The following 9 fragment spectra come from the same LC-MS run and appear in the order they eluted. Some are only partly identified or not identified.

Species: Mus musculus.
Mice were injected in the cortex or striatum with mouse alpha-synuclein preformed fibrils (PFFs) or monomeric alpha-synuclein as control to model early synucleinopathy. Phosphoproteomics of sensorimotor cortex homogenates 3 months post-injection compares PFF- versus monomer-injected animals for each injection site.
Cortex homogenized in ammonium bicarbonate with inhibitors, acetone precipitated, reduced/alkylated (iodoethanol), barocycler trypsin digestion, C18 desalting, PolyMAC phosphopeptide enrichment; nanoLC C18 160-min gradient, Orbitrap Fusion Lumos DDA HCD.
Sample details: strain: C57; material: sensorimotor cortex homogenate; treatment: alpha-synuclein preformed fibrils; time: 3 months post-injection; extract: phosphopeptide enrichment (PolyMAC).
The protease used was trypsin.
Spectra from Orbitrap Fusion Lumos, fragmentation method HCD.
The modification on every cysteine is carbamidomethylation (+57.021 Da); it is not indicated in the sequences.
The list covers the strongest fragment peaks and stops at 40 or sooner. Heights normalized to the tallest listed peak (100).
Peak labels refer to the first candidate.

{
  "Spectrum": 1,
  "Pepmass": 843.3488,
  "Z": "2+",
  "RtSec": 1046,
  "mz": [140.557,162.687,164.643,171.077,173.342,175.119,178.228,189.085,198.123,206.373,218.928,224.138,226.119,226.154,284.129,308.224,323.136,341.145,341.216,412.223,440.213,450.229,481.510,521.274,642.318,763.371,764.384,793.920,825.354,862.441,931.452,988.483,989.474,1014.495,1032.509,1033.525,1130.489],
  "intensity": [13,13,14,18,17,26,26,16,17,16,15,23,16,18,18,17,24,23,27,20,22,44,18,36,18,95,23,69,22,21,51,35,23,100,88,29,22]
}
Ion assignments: y1 +R = 175.119, y4 +STS = 450.229, y5 +A = 521.274, y7 +NQ = 763.371, y8 +V = 862.441, y10 +TS(ph) = 1130.489, y9-98 = 931.452, y10-98 = 1032.509, b2-98 = 171.077, b8-98 = 825.354
Candidate peptides:
1) TS(ph)TSVTS(ph)VNQASTSR (prob. 30%)
2) TST(ph)SVTS(ph)VNQASTSR (prob. 30%)
3) TSTS(ph)VTS(ph)VNQASTSR (prob. 25%)
4) T(ph)STSVTS(ph)VNQASTSR (prob. 10%)

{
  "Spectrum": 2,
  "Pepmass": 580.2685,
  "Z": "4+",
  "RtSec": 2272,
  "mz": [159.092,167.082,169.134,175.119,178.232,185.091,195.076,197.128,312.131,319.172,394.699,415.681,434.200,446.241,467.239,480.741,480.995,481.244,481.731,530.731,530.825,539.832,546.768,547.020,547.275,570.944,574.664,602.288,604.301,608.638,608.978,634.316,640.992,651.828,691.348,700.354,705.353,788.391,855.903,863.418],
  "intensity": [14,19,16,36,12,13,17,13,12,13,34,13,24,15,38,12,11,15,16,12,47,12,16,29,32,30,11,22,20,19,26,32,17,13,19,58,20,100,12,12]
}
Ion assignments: y1 +R = 175.119, y5 = 604.301, y6 +S = 691.348, y7 +P = 788.391, y7(2+) = 394.699, y10(2+) +TWQ = 602.288, y11(2+) +V = 651.828, y12(2+) +P = 700.354, y12(3+) = 467.239, y15(2+) +SSH = 855.903, y15(3+) = 570.944, y16(3+) +I = 608.638, y17(3+) +P = 640.992, y17(4+) = 480.995, internal-PS-18 = 167.082, internal-PV-28 = 169.134, internal-PS = 185.091, internal-PV = 197.128, internal-SSH = 312.131, imm W = 159.092, y17(4+) 13C = 481.244, y16(3+) 13C = 608.978
Candidate peptides:
1) ETS(ph)PISSHPVTWQPSKEGDR (prob. 75%)
2) ET(ph)SPISSHPVTWQPSKEGDR (prob. 10%)
3) ETSPIS(ph)SHPVTWQPSKEGDR (prob. 5%)

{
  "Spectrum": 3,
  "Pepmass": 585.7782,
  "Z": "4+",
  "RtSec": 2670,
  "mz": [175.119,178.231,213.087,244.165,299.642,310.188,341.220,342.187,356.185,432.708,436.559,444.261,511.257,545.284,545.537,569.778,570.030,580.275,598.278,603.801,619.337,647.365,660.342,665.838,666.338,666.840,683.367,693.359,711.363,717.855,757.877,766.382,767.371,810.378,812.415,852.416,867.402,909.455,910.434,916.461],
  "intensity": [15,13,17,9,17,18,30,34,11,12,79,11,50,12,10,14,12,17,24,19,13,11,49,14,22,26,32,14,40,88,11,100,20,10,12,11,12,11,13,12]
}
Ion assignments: y6 = 580.275, y12(2+) = 603.801, y13(2+) +L = 660.342, y14(2+) +D = 717.855, y15(2+) +P = 766.382, y15(3+) = 511.257, b5-98 = 598.278, b5-98(2+) = 299.642, b6-98 = 711.363, b6-98(2+) = 356.185, p-64(4+) = 569.778, internal-PD = 213.087, p-64(4+) 13C = 570.030
Candidate peptides:
1) M(ox)QRPS(ph)LPDLSRPNTASGTGMK (prob. 90%)

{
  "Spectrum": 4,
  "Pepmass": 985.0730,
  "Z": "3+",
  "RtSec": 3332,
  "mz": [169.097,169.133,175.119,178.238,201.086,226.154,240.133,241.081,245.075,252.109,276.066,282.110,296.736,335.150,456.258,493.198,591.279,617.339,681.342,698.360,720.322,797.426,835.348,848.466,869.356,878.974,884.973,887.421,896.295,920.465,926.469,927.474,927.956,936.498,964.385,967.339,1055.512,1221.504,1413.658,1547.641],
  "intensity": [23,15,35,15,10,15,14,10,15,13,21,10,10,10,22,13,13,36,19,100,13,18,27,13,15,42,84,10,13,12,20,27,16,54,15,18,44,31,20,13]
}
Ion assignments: y1 +R = 175.119, y6 = 698.360, y7 +V = 797.426, y8 +E = 926.469, y9 +E = 1055.512, b2 +HN = 252.109, b7 = 896.295, b8 +A = 967.339, b8-98 = 869.356
Candidate peptides:
1) HNYS(ph)QDAADACDIDEIEEVPTTSHR (prob. 70%)
2) HNY(ph)SQDAADACDIDEIEEVPTTSHR (prob. 20%)

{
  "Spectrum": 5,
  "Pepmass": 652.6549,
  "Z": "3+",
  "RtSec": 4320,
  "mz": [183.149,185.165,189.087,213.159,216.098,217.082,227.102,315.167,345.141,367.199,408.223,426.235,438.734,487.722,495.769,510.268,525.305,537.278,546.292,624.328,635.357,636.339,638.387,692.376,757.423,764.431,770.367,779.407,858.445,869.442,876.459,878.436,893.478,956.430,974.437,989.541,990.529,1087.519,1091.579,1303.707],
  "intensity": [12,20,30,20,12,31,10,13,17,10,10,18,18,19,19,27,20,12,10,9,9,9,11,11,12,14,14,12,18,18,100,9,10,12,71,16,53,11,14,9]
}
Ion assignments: y4 = 510.268, y8 = 974.437, y8(2+) = 487.722, y9 +L = 1087.519, b2 +SE = 217.082, b3 +Q = 345.141, b7 = 770.367, b8 +V = 869.442, y6-98 = 692.376, y7-98 = 779.407, y8-98 = 876.459, y8-18 = 956.430, y8-98(2+) = 438.734, y9-98 = 989.541, y12-98 = 1303.707, y14-98(2+) = 757.423, a2 = 189.087, internal-VL-28 = 185.165, internal-VL = 213.159, internal-SQ = 216.098, internal-PE = 227.102, internal-SQV = 315.167, internal-QPLS = 426.235, internal-PLSQV = 525.305, internal-PLSQVL = 638.387
Candidate peptides:
1) SEQPLSQVLPSLS(ph)PEHK (prob. 98%)

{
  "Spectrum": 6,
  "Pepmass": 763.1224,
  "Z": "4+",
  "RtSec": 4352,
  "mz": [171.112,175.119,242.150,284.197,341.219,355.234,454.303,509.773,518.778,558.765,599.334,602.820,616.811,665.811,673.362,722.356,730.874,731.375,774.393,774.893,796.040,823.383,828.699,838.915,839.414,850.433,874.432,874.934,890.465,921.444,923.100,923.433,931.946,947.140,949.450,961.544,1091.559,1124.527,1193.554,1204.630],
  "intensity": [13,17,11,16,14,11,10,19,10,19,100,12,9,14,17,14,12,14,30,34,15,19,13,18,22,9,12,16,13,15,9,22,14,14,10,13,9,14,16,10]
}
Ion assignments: y1 +R = 175.119, y5 = 599.334, y9(2+) = 558.765, y11(2+) +VD = 665.811, y12(2+) +L = 722.356, y14(2+) +SD = 823.383, y16(2+) +AE = 923.433, b2 +LG = 171.112, b3 +I = 284.197, b4 +A = 355.234, b5 +V = 454.303, b10 = 961.544, b12 +QD = 1204.630, b12(2+) = 602.820, y9-98(2+) = 509.773, y11-98(2+) = 616.811, y12-98(2+) = 673.362, y13-98(2+) = 730.874, y14-98(2+) = 774.393, y15-98(2+) = 838.915, y16-98(2+) = 874.432, y17-98(2+) = 931.946, y21-98(2+) = 1124.527, internal-GIA = 242.150, internal-GIAV = 341.219, y13-98(2+) 13C = 731.375, y14-98(2+) 13C = 774.893, y15-98(2+) 13C = 839.414, y16-98(2+) 13C = 874.934
Candidate peptides:
1) LGIAVIHGEAQDAESDLVDGRHS(ph)PPMVR (prob. 99%)

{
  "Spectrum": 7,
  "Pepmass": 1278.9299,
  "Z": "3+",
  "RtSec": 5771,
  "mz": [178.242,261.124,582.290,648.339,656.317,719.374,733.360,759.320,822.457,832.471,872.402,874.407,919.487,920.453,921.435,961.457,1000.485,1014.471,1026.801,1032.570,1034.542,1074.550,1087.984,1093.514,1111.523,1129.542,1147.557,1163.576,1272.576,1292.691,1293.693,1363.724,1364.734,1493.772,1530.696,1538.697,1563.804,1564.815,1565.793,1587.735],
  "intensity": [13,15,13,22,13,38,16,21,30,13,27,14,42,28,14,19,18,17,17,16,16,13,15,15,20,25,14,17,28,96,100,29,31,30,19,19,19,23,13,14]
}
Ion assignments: y5 = 648.339, y6 +A = 719.374, y7 +I = 832.471, y8 +S = 919.487, y9 +I = 1032.570, y11 +PY = 1292.691, y12 +A = 1363.724, y14 +AE = 1563.804, y20(2+) = 1074.550, b7-98 = 759.320, b8-98 = 872.402, b9-98 = 1000.485, b10-98 = 1129.542, y11 13C = 1293.693, y12 13C = 1364.734, y14 13C = 1564.815
Candidate peptides:
1) TSDS(ph)KEEIKEPESFNAAAQEAEAPYISIACDLIK (prob. 30%)
2) T(ph)SDSKEEIKEPESFNAAAQEAEAPYISIACDLIK (prob. 30%)
3) TS(ph)DSKEEIKEPESFNAAAQEAEAPYISIACDLIK (prob. 30%)

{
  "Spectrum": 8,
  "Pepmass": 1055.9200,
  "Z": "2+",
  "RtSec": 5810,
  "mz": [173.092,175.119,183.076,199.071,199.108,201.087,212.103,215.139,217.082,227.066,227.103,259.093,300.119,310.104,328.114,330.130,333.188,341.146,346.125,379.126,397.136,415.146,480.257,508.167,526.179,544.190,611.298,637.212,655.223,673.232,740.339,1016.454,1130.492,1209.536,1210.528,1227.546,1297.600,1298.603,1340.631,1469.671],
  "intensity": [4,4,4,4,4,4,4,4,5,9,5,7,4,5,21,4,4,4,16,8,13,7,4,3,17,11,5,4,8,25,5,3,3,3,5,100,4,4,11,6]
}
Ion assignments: y1 +R = 175.119, y3 +AS = 333.188, y4 +F = 480.257, y5 +M = 611.298, y6 +E = 740.339, y8 +FE = 1016.454, y9 +N = 1130.492, y10 +P = 1227.546, y11 +I = 1340.631, y12 +E = 1469.671, b3 +(ac)-SDT = 346.125, y10-18 = 1209.536, y10-17 = 1210.528, b2-18 = 227.066, b3-18 = 328.114, b4-98 = 415.146, b5-98 = 544.190, b6-98 = 673.232, a2 = 217.082, internal-PN = 212.103, internal-EE = 259.093
Candidate peptides:
1) (ac)-SDTS(ph)EEIPNFEEMFASR (prob. 70%)
2) (ac)-S(ph)DTSEEIPNFEEMFASR (prob. 20%)
3) (ac)-SDT(ph)SEEIPNFEEMFASR (prob. 5%)

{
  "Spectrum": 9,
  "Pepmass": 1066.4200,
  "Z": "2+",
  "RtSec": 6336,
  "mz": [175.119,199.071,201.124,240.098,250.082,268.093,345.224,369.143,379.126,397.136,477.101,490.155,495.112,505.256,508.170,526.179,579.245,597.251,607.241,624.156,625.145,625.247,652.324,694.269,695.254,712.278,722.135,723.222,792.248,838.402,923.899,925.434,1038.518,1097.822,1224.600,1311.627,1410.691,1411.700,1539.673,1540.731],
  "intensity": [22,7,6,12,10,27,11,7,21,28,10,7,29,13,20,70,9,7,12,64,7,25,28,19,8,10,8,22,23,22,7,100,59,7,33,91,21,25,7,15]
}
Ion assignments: y1 +R = 175.119, y3 +GL = 345.224, y4 +C = 505.256, y5 +F = 652.324, y6 +W = 838.402, y7 +S = 925.434, y8 +I = 1038.518, y9 +W = 1224.600, y10 +S = 1311.627, y11 +V = 1410.691, b5 = 722.135, b2-98 = 199.071, b4-98 = 495.112, b5-98 = 624.156, b6-98 = 723.222, internal-IS = 201.124, y11 13C = 1411.700
Candidate peptides:
1) (ac)-S(ph)SS(ph)EEVSWISWFCGLR (prob. 55%)
2) (ac)-SS(ph)S(ph)EEVSWISWFCGLR (prob. 40%)